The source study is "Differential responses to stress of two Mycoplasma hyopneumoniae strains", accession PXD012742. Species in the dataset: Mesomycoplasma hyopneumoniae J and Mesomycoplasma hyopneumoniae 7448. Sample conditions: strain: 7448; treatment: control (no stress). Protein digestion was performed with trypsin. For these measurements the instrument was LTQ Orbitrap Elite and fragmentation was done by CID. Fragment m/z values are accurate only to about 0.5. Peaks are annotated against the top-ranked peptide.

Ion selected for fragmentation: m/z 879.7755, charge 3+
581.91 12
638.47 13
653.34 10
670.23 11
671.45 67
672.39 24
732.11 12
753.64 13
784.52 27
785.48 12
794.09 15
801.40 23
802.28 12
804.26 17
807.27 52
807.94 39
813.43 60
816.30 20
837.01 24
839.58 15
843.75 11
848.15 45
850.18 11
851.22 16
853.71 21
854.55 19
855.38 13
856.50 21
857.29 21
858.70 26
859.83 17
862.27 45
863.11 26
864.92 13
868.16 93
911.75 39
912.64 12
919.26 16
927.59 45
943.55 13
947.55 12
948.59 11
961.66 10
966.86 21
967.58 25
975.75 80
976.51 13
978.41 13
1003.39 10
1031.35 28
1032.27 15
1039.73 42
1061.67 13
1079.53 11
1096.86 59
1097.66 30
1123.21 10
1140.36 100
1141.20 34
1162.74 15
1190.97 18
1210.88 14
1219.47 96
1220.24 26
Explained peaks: [(671.45, "y6"), (672.39, "y6 iso1"), (753.64, "y13++"), (784.52, "y7"), (785.48, "y7 iso1"), (804.26, "y14++"), (813.43, "y22+++"), (816.30, "b8"), (911.75, "y16++"), (927.59, "b17++"), (947.55, "y8"), (975.75, "y17++"), (1031.35, "b10"), (1032.27, "b10 iso1"), (1039.73, "y18++"), (1061.67, "y9"), (1096.86, "y19++ or b20++"), (1140.36, "y20++"), (1162.74, "y10"), (1190.97, "y21++"), (1219.47, "y22++")]
Possible sequences: {"AEGTSNQQNTTTELTNYLPELGKK": 0.99}
Mods: none
Theoretical neutral mass: 2636.2930 Da
Precursor error: +4.4 ppm
Share of listed intensity explained: 47%
Bond coverage: 13 of 23
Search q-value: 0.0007
Source protein: Protein P97-copy 1 (MHP7448_0198, Q4A8G7)
Protein positions: 1000-1023
Measured neutral mass: 2636.305 Da
Order not fixed by the main ion series: A1-E2, S5-N6, N9-T10, T12-L14, P19-K24